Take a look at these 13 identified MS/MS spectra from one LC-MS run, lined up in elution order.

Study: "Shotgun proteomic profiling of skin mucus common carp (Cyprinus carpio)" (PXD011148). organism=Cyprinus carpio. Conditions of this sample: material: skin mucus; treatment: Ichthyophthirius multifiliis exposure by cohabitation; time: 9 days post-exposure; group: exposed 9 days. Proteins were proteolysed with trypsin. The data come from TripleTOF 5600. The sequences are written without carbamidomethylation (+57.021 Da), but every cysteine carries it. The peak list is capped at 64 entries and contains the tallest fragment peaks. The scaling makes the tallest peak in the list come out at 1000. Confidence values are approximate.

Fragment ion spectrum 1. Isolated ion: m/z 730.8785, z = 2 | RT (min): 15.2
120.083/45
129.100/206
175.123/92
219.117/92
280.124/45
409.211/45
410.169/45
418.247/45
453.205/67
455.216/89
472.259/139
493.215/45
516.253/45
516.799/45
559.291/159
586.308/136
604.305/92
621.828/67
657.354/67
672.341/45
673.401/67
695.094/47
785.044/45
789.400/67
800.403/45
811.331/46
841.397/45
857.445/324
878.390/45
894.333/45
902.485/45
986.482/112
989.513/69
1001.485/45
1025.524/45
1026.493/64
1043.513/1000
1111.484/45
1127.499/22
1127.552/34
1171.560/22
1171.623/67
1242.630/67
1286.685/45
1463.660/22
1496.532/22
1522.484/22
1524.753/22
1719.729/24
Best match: FAAKGEGQLSPAER
Posterior probability: 0.99
Elemental formula: C63H101N19O21; Theoretical neutral mass: 1459.7419 Da; Precursor mass error: +0.3 ppm; Bonds covered: 9 of 13; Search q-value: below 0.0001
Peaks accounted for:
120.083  imm(F)
418.247  b4
455.216  y4-17
472.259  y4
559.291  y5
586.308  y11^2
604.305  b6
621.828  y12^2
657.354  y13^2
789.400  b8
857.445  y8
902.485  b9
986.482  y9
989.513  b10
1026.493  y10-17
1043.513  y10
1171.623  y11
1242.630  y12

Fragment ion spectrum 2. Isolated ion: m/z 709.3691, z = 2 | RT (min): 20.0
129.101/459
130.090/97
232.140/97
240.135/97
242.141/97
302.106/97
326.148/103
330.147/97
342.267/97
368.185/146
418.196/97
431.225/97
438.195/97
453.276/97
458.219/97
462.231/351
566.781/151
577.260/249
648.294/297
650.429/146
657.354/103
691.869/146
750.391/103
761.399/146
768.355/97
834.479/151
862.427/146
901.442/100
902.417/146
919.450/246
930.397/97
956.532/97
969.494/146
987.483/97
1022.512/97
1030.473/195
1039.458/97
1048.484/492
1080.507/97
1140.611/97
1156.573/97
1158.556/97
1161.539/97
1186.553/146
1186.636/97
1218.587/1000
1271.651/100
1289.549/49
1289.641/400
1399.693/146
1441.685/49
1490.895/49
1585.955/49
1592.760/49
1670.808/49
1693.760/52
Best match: KAGLEGTLADTEGR
Posterior probability: 0.99
Elemental formula: C58H100N18O23; Theoretical neutral mass: 1416.7209 Da; Precursor mass error: +2.0 ppm; Bonds covered: 10 of 13; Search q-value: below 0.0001
Peaks accounted for:
232.140  y2
240.135  b3-17
462.231  y4
577.260  y5
648.294  y6
657.354  b7
862.427  y8
901.442  y9-18
902.417  y9-17
919.450  y9
1030.473  y10-18
1048.484  y10
1218.587  y12
1289.641  y13

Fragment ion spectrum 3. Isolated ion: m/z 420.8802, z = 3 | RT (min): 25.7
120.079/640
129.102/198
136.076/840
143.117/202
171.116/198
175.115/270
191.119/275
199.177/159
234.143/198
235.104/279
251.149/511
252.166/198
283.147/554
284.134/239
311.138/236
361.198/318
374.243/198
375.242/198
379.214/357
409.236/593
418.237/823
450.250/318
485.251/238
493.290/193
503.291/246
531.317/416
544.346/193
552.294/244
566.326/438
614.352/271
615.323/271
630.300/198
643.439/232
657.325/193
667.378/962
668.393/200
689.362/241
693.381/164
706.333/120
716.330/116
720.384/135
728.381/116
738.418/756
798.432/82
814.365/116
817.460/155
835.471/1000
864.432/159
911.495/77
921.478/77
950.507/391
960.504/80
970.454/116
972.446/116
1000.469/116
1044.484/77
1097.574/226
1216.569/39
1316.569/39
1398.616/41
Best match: YFDPATGKFSK
Posterior probability: 0.99
Elemental formula: C60H85N13O17; Theoretical neutral mass: 1259.6186 Da; Precursor mass error: +0.1 ppm; Bonds covered: 7 of 10; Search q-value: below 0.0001
Peaks accounted for:
120.079  imm(F)
129.102  y1-18
136.076  imm(Y)
234.143  y2
283.147  a2
311.138  b2
361.198  y7-17^2
409.236  y8-18^2
418.237  y8^2
566.326  y5
667.378  y6
738.418  y7
817.460  y8-18
835.471  y8
950.507  y9
1097.574  y10

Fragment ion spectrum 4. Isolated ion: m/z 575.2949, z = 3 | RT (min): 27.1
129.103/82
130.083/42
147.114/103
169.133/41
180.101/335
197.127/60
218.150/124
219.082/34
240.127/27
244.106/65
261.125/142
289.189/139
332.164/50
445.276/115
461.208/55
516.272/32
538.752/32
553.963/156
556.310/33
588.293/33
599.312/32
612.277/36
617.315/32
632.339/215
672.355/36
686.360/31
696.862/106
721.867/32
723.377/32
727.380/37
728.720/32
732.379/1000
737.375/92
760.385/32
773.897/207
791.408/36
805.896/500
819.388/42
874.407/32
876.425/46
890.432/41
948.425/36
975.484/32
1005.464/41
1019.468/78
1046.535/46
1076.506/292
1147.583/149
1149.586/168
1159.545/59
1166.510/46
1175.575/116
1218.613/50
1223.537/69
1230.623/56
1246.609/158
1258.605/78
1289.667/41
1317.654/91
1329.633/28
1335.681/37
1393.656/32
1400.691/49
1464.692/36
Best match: IM(ox)AEIREQYEGVAAK
Posterior probability: 0.99
Elemental formula: C74H122N20O25S; Theoretical neutral mass: 1722.8611 Da; Precursor mass error: +1.0 ppm; Bonds covered: 9 of 14; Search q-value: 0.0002
Peaks accounted for:
129.103  y1-18
147.114  y1
197.127  b2-64
218.150  y2
219.082  int M(ox)A
261.125  b2
289.189  y3
332.164  b3
445.276  y5
461.208  b4
553.963  parent-64^3
556.310  y6-18
632.339  y11^2
696.862  y12^2
723.377  y13-18^2
732.379  y13^2
737.375  y7
773.897  y14-64^2
805.896  y14^2

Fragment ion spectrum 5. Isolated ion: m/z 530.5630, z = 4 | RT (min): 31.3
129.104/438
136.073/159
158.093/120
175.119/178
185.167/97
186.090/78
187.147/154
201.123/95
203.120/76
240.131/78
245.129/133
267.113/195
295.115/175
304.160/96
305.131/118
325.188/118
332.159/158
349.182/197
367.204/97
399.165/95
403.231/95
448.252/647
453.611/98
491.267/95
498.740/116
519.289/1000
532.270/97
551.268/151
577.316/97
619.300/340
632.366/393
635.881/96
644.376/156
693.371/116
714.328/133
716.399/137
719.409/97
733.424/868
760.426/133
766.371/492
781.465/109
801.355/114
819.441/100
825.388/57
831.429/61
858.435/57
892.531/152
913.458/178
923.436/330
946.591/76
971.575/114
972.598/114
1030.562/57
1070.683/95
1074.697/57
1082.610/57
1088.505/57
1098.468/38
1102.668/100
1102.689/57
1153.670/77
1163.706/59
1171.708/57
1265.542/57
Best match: STKPRPPKPINAVTIAVSSR
Posterior probability: 0.90
Elemental formula: C93H163N29O27; Theoretical neutral mass: 2118.2273 Da; Precursor mass error: -2.1 ppm; Bonds covered: 9 of 19; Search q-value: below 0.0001
Peaks accounted for:
158.093  y1-17
175.119  y1
201.123  int VT
325.188  b6-18^2
332.159  y3-17
349.182  y3
448.252  y4
519.289  y5
632.366  y6
644.376  b12^2
716.399  y7-17
733.424  y7
892.531  b8
971.575  b9-18
1102.668  b10

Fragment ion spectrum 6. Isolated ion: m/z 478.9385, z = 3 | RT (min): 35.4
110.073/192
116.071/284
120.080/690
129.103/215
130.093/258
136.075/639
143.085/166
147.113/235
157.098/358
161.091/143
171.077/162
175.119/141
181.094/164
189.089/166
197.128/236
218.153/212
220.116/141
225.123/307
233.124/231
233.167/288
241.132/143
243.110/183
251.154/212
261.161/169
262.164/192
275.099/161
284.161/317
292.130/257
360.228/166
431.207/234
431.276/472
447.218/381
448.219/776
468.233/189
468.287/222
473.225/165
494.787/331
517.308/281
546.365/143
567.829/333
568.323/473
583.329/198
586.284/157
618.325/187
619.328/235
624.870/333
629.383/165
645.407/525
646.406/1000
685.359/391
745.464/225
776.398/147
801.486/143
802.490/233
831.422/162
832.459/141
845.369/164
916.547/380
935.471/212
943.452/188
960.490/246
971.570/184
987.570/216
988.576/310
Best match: STLFANGVTLAGRK
Posterior probability: 0.90
Elemental formula: C63H107N19O19; Theoretical neutral mass: 1433.7991 Da; Precursor mass error: -3.8 ppm; Bonds covered: 5 of 13; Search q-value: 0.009
Peaks accounted for:
120.080  imm(F)
129.103  y1-18
147.113  y1
161.091  a2
171.077  b2-18
189.089  b2
284.161  b3-18
431.276  y4
645.407  y6
801.486  y8

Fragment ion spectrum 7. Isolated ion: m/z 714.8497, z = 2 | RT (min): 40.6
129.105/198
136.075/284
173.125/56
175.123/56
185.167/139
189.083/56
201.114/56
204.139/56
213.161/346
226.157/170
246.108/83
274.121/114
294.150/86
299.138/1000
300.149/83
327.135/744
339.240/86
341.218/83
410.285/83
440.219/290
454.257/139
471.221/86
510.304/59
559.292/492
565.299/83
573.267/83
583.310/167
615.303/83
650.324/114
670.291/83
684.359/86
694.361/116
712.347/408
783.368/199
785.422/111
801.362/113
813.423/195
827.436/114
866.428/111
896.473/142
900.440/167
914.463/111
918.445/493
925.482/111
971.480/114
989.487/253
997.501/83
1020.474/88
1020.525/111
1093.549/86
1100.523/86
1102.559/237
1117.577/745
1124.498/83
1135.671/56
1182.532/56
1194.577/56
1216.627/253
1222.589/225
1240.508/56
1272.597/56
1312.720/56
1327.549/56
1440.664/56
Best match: YYLAPKIDEETS
Posterior probability: 0.90
Elemental formula: C65H97N13O23; Theoretical neutral mass: 1427.6820 Da; Precursor mass error: +2.0 ppm; Bonds covered: 5 of 11; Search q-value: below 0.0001
Peaks accounted for:
136.075  imm(Y)
299.138  a2
327.135  b2
339.240  int PKI
440.219  b3
583.310  int PKIDE
712.347  int PKIDEE
900.440  y8-18
918.445  y8
971.480  y9-18
989.487  y9
1093.549  b9
1102.559  y10
1222.589  b10

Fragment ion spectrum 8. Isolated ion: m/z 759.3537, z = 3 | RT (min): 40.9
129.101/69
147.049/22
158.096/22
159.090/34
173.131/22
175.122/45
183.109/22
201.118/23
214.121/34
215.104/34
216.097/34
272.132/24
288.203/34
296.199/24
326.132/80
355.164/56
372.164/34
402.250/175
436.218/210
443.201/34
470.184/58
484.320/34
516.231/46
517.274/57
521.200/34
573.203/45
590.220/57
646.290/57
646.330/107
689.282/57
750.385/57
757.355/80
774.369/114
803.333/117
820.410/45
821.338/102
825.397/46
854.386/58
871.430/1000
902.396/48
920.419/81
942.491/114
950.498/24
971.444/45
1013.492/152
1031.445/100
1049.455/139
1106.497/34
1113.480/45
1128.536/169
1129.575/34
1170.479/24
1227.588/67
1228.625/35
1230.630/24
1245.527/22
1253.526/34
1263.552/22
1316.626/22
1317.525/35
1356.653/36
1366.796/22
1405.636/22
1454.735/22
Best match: SQM(ox)TGSVNVEVDAAPQEDLNR
Posterior probability: 0.99
Elemental formula: C91H150N28O38S; Theoretical neutral mass: 2275.0387 Da; Precursor mass error: +0.3 ppm; Bonds covered: 11 of 20; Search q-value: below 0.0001
Peaks accounted for:
215.104  int VD
216.097  b2
272.132  y2-17
355.164  int PQE
402.250  y3
436.218  y7^2
517.274  y4
521.200  b5
590.220  b6-18
689.282  b7-18
757.355  y6-17
774.369  y6
803.333  b8-18
821.338  b8
854.386  y7-17
871.430  y7
902.396  b9-18
920.419  b9
1013.492  y9
1031.445  b10-18
1049.455  b10
1128.536  y10
1227.588  y11
1245.527  b12-18
1263.552  b12
1356.653  y12
1405.636  b14

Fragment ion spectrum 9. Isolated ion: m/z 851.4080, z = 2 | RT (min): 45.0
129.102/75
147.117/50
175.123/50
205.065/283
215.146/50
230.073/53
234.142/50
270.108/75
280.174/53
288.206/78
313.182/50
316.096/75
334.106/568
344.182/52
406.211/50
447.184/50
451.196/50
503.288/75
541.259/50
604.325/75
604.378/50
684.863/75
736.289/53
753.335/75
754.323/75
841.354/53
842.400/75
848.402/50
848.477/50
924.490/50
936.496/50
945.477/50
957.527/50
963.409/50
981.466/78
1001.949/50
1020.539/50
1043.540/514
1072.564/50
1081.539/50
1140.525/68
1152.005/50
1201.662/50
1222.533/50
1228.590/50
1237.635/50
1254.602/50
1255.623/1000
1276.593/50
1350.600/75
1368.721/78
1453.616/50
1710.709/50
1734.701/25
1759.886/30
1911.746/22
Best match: M(ox)GEIPDPDNLTEVQK
Posterior probability: 0.90
Elemental formula: C71H116N18O28S; Theoretical neutral mass: 1700.7927 Da; Precursor mass error: +5.1 ppm; Bonds covered: 6 of 14; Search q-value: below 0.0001; From protein: Uncharacterized protein LOC109067517 isoform X1 (LOC109067517, A0A9Q9Y7S7); Location: 272-286
Peaks accounted for:
129.102  y1-18
205.065  b2
270.108  b3-64
316.096  b3-18
334.106  b3
344.182  int LTE
447.184  b4
503.288  y4
604.325  y5
684.863  y12^2
842.400  parent-18^2
1043.540  y9
1255.623  y11
1368.721  y12

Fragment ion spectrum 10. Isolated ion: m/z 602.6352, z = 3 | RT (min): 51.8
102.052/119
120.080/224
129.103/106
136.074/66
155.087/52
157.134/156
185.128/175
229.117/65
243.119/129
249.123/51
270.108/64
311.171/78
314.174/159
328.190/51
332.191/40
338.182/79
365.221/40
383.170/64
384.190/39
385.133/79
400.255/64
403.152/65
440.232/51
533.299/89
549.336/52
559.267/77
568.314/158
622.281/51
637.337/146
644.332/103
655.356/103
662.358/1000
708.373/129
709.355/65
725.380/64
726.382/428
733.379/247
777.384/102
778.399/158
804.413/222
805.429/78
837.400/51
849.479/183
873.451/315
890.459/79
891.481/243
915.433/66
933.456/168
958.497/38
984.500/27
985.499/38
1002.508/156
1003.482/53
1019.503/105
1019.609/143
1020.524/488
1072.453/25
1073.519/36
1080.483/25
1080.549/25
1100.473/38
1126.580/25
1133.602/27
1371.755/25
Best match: KGPDGLSAFEAAESDAIK
Posterior probability: 0.90
Elemental formula: C78H124N20O29; Theoretical neutral mass: 1804.8843 Da; Precursor mass error: -0.3 ppm; Bonds covered: 6 of 17; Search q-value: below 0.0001
Peaks accounted for:
120.080  imm(F)
129.103  y1-18
270.108  int GPD
403.152  int AESD
533.299  y5
568.314  b6
637.337  b7-18
644.332  y6-18
708.373  b8-18
709.355  b8-17
726.382  b8
733.379  y7
804.413  y8
873.451  b9
915.433  y9-18
933.456  y9
984.500  b10-18
1002.508  b10
1073.519  b11

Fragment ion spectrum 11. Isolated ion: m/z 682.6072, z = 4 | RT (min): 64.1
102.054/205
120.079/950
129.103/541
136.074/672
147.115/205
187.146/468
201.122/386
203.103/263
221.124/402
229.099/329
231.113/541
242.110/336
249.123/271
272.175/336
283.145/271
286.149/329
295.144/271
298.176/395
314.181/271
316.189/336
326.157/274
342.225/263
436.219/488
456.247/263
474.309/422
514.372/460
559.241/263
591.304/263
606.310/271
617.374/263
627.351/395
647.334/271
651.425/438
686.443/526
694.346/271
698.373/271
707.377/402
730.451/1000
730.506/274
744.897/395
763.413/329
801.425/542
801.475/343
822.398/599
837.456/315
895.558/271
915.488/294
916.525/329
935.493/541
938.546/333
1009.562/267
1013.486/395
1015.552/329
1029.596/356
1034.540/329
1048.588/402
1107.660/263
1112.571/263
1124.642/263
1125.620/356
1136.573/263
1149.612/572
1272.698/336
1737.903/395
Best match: VTANQLAEADIITENDLADLREGKK
Posterior probability: 0.99
Elemental formula: C115H195N33O43; Theoretical neutral mass: 2726.4087 Da; Precursor mass error: -3.3 ppm; Bonds covered: 12 of 24; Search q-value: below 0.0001; From protein: LOW QUALITY PROTEIN: epiplakin-like (LOC122140625, A0A9Q9XFI4); Location: 550-574
Peaks accounted for:
102.054  imm(E)
129.103  y1-18
147.115  y1
201.122  b2
617.374  y5
627.351  b6
698.373  b7
730.451  y6
744.897  y13^2
801.425  y14^2
915.488  y16^2
916.525  y8
1013.486  b10
1029.596  y9

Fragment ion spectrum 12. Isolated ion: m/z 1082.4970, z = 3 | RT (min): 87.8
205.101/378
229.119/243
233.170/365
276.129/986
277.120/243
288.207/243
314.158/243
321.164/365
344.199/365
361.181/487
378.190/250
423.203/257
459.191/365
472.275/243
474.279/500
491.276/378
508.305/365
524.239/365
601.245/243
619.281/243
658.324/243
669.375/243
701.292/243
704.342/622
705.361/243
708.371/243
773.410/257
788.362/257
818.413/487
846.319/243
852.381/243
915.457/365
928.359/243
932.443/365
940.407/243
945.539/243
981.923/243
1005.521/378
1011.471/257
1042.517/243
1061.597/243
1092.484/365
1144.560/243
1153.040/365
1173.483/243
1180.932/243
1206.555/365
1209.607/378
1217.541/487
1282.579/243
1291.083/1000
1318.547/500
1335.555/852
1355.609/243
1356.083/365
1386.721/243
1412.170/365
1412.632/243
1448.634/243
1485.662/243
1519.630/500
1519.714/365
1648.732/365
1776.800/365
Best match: GFAFLEFENVEDAKEALENCNNTEIEGR
Posterior probability: 0.99
Elemental formula: C139H209N37O51S; Theoretical neutral mass: 3244.4619 Da; Precursor mass error: +2.2 ppm; Bonds covered: 15 of 27; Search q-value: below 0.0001
Peaks accounted for:
205.101  b2
276.129  b3
361.181  y3
423.203  b4
818.413  y7
932.443  y8
1011.471  b18-18^2
1092.484  y9
1153.040  y20^2
1217.541  y21^2
1282.579  y22-17^2
1291.083  y22^2
1318.547  y11-17
1335.555  y11
1355.609  y23^2
1448.634  y12
1485.662  y25^2
1648.732  y14
1776.800  y15

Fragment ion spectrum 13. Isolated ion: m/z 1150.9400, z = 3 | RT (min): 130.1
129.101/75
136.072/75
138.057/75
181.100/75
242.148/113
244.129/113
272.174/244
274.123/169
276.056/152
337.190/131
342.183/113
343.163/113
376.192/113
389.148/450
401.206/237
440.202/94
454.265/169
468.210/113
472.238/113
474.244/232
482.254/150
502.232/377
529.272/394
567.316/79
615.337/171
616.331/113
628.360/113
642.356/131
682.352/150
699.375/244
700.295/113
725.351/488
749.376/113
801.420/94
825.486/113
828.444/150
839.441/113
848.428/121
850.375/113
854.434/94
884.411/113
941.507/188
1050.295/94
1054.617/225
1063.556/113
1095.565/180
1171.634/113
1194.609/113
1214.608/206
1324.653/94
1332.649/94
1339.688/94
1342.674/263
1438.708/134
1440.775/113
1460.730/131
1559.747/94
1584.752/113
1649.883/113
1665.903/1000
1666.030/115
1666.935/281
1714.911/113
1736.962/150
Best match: ICDLLPEAAINEVYLAPLLQCLIEGLGAEPR
Posterior probability: 0.90
Elemental formula: C154H252N38O47S2; Theoretical neutral mass: 3449.7938 Da; Precursor mass error: +1.3 ppm; Bonds covered: 13 of 30; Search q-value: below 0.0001
Peaks accounted for:
242.148  int LQ
272.174  y2
274.123  b2
343.163  int NEV
389.148  b3
502.232  b4
529.272  y5
642.356  y6
682.352  y7-17
699.375  y7
941.507  y9
1214.608  y11
1324.653  y12-18
1342.674  y12
1438.708  b13
1584.752  b14-17
1665.903  y15
1736.962  y16